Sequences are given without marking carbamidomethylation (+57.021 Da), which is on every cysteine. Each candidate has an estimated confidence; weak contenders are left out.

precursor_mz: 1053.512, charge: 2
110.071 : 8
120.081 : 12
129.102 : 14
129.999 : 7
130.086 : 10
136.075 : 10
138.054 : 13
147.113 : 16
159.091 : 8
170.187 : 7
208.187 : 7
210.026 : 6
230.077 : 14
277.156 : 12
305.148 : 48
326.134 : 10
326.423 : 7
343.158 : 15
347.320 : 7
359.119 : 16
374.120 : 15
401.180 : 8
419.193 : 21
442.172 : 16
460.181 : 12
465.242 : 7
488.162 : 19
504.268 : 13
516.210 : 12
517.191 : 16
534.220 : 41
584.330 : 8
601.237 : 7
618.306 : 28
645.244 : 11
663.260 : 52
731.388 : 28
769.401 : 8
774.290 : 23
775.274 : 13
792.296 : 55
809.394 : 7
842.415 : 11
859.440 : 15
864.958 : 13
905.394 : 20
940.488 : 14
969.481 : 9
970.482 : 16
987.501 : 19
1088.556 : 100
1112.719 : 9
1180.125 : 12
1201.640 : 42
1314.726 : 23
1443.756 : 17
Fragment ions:
y1 +K 147.113
y4 +DLE 504.268
y5 +N 618.306
y6 +L 731.388
y7 +Q 859.440
y8 +Q 987.501
y9 +T 1088.556
y10 +I 1201.640
y11 +L 1314.726
y12 +E 1443.756
b2 +[Formyl]-YL 305.148
b3 +N 419.193
b4 +D 534.220
b5 +E 663.260
b6 +E 792.296
b7 +L 905.394
y1-H2O 129.102
y1-NH3 130.086
y7-NH3 842.415
y8-H2O 969.481
y8-NH3 970.482
b3-H2O 401.180
b4-H2O 516.210
b4-NH3 517.191
b5-H2O 645.244
b6-H2O 774.290
b6-NH3 775.274
a2 277.156
int. ND 230.077
int. LND 343.158
int. NDE 359.119
int. DEE 374.120
int. NDEE 488.162
Y immonium 136.075
Leading candidate: [Formyl]-YLNDEELITQQLNDLEK
Probability: 0.85
Formula: C91H144N22O35
Order not fixed by the main ion series: Y1-L2, D14-E16

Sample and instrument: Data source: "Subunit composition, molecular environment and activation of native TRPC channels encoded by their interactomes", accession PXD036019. Organisms in this study: Mus musculus and Rattus norvegicus. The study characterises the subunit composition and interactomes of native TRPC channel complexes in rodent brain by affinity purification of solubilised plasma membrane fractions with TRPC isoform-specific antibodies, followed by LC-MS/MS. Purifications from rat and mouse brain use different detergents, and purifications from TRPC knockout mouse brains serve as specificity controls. Conditions of this sample: material: brain plasma membrane-enriched fraction; genotype: TRPC1 knockout; treatment: affinity purification with anti-TRPC1 antibodies (1A+1B); extract: solubilised in ComplexioLyte CL-91. Digestion enzyme: trypsin.